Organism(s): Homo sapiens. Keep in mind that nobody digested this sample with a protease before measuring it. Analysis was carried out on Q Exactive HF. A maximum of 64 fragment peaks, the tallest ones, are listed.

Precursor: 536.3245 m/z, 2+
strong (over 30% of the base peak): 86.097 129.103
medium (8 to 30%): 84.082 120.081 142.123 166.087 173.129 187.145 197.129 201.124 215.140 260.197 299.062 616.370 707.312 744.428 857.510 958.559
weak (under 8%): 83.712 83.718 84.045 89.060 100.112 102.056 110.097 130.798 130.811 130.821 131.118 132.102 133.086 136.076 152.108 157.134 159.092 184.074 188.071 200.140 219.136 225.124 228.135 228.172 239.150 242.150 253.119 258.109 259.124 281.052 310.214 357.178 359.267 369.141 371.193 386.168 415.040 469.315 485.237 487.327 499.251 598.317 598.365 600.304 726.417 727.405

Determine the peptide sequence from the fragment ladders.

Precursor (2+) at m/z 536.3245: neutral mass 1070.634 Da.

y-ion series, C-terminus onward, starting at 19.018 (water plus a proton):
y1 132.102: +113.084 = L/I
y2 260.197: +128.095 = K
y3 359.267: +99.070 = V
y4 487.327: +128.060 = Q
y5 616.370: +129.043 = E
y6 744.428: +128.058 = Q
y7 857.510: +113.082 = L/I
y8 958.559: +101.049 = T
MH+ exceeds the last y ion by 113.08, corresponding to L/I

Match = ITLQEQVKL, mass (calc.) = 1070.634 Da. The masses do not tell L from I, so that choice is not read from the ladders.

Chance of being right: 99%
Annotated peaks:
132.102: y(1)
260.197: y(2)
359.267: y(3)
487.327: y(4)
616.370: y(5)
744.428: y(6)
857.510: y(7)
958.559: y(8)
215.140: b(2)
469.315: y(4)-H2O
598.365: y(5)-H2O
726.417: y(6)-H2O
727.405: y(6)-NH3
197.129: b(2)-H2O
310.214: b(3)-H2O
187.145: a(2)
200.140: internal QV-CO
228.135: internal QV
228.172: internal VK
242.150: internal LQ
258.109: internal QE
357.178: internal EQV
371.193: internal LQE
386.168: internal QEQ
485.237: internal QEQV
499.251: internal LQEQ
84.045: immonium E-H2O
84.082: immonium K-NH3
86.097: immonium L/I
102.056: immonium E